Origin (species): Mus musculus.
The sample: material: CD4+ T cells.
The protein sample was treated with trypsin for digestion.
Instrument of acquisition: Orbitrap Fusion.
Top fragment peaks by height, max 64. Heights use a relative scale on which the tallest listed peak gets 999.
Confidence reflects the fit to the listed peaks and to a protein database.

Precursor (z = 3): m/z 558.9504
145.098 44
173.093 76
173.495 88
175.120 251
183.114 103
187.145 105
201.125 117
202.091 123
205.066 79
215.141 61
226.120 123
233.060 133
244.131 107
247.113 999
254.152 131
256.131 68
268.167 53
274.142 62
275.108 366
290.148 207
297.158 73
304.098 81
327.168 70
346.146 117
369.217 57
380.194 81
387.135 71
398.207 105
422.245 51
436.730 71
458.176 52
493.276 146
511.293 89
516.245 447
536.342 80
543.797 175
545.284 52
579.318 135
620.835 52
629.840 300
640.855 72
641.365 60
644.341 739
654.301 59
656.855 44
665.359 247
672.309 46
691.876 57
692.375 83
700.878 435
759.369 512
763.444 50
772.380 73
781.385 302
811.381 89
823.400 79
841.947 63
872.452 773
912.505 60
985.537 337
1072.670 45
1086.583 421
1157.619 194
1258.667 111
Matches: {"LC(cm)AATATILDKPEDR": "99%"}
PTMs: carboxymethylation on C2 | Elemental formula: C70H119N19O26S | Mass error: -0.0 ppm | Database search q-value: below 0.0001 | Taxon: Mus musculus
Fragment ions:
int AT-CO	145.10
int AT	173.09
y1	175.12
int TI-CO	187.15
int C(cm)A-CO	205.07
int TI	215.14
int C(cm)A	233.06
int DK	244.13
a2	247.11
int TAT-H2O	256.13
int TAT	274.14
b2	275.11
y2	290.15
int C(cm)AA	304.10
b3	346.15
y7++	436.73
y8++	493.28
y4	516.25
y9++	543.80
y10++	579.32
y11-H2O++	620.84
y11++	629.84
y5	644.34
y12++	665.36
b7-H2O	672.31
y13-H2O++	691.88
y13-H2O++ 13C	692.38
y13++	700.88
y6	759.37
y14-H2O++	772.38
y14++	781.39
y7	872.45
y8	985.54
y9	1086.58
y10	1157.62
y11	1258.67